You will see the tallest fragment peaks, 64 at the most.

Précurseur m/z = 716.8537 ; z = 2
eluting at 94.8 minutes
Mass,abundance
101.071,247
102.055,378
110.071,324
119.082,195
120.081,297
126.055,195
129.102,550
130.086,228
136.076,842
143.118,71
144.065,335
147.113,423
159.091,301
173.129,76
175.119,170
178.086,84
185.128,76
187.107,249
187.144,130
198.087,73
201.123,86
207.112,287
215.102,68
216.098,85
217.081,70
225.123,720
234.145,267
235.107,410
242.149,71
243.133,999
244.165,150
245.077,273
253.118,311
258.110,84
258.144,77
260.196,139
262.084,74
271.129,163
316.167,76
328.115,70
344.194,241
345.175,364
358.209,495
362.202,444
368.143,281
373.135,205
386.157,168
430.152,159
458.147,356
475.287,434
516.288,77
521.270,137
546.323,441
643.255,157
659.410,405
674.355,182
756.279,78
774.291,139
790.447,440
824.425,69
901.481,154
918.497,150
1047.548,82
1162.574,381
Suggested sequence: [Acetyl]-EVDEQMLAIQSK - uncertain, 55%
Observed mass: 1431.693 Da
Assigned peaks: y1 147.113; y2 234.145; y3 362.202; y4 475.287; y5 546.323; y6 659.410; y7 790.447; y8 918.497; y9 1047.548; y10 1162.574; b2 271.129; b3 386.157; b5 643.255; b6 774.291; y1-18 129.102; y1-17 130.086; y3-18 344.194; y3-17 345.175; y8-17 901.481; b2-18 253.118; b3-18 368.143; b6-18 756.279; a1 144.065; a2 243.133; internal LA 185.128; internal VD-28 187.107; internal QS-18 198.087; internal VD 215.102; internal QS 216.098; internal DE-28 217.081; internal IQ 242.149; internal DE 245.077; internal EQ 258.110; internal MLA 316.167; internal DEQ 373.135; imm Q 101.071; imm E 102.055

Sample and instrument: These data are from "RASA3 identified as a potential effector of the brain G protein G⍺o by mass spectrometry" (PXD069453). Taxonomy: Mus musculus. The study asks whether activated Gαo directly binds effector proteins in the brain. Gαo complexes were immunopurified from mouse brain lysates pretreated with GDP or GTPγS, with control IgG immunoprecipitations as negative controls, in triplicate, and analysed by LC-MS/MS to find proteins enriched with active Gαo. Sample conditions: material: whole brain lysate immunoprecipitate; treatment: control IgG IP; extract: gel plug in-gel tryptic digest. Proteolysis: trypsin. Source instrument: Q Exactive Plus.